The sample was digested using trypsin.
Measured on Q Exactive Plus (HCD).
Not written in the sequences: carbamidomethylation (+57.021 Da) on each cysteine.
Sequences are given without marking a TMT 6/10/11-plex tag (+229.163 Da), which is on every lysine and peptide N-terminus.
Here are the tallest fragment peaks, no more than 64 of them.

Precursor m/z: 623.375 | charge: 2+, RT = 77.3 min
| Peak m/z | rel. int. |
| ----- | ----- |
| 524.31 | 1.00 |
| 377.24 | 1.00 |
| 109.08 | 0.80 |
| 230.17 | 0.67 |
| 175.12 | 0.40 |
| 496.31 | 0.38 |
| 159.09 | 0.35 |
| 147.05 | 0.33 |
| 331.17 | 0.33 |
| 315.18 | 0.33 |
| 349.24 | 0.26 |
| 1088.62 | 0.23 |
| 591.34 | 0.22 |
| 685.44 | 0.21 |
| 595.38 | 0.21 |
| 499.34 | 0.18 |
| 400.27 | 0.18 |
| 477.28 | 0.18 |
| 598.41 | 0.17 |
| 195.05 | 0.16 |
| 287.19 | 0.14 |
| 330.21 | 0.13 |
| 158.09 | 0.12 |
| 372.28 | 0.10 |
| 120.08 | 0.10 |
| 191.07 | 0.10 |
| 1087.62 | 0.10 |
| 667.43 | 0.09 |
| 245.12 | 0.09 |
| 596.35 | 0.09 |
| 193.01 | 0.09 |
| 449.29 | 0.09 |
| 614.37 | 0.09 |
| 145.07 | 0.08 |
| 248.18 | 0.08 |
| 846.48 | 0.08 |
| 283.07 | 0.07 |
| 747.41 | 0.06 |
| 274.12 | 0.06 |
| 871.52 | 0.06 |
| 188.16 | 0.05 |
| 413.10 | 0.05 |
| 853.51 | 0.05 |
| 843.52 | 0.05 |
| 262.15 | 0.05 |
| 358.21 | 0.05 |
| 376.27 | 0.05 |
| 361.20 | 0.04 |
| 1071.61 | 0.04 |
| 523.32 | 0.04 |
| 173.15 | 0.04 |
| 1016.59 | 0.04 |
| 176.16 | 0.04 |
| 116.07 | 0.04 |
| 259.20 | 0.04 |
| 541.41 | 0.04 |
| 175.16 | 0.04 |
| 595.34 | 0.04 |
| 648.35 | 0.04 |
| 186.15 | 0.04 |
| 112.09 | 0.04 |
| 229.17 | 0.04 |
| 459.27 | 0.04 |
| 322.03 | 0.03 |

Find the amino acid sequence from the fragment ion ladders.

The neutral mass of the precursor (m/z 623.375, 2+) is 1244.735 Da.

Stepping through the y ions from the C-terminus, beginning from water plus a proton (19.018):
y1 175.12: +156.10 = R
y2 262.15: +87.03 = S
y(n) 648.35: +386.20 = a gap (residues unknown)
y(n) 747.41: +99.06 = V
y(n) 846.48: +99.07 = V
Interval from the last y ion to the full peptide (MH+): 399.26 = a gap consistent with A + V, or G + L/I, after taking off the terminal +229.16

b ladder from the N-terminus, baseline proton = 1.007:
b1 287.19: +286.18 = G with the terminal +229.16
b2 400.27: +113.08 = L/I
b3 499.34: +99.07 = V
b4 598.41: +99.07 = V
b5 685.44: +87.03 = S
b6 871.52: +186.08 = W
Remaining mass between the last b ion and MH+ - H2O: 356.21 = a gap (residues unknown)

b 871.52 plus y 262.15 differs from the neutral mass plus two protons by 113.08 = L/I

Assigned peptide GIVVSWLSR, theoretical mass 1244.744 Da. Caveat: nothing in these steps tells L from I.

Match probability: 0.99
What each peak is:
- y1, 175.12
- y2, 262.15
- y5, 648.35
- y6, 747.41
- y7, 846.48
- b1, 287.19
- b2, 400.27
- b3, 499.34
- b4, 598.41
- b5, 685.44
- b6, 871.52
- y1-NH3, 158.09
- y2-NH3, 245.12
- y3-NH3, 358.21
- b5-H2O, 667.43
- b6-H2O, 853.51
- a1, 259.20
- a2, 372.28
- a6, 843.52
- precursor-H2O++, 614.37
- imm. R-NH3, 112.09
- imm. W, 159.09
- cleaved tag, 230.17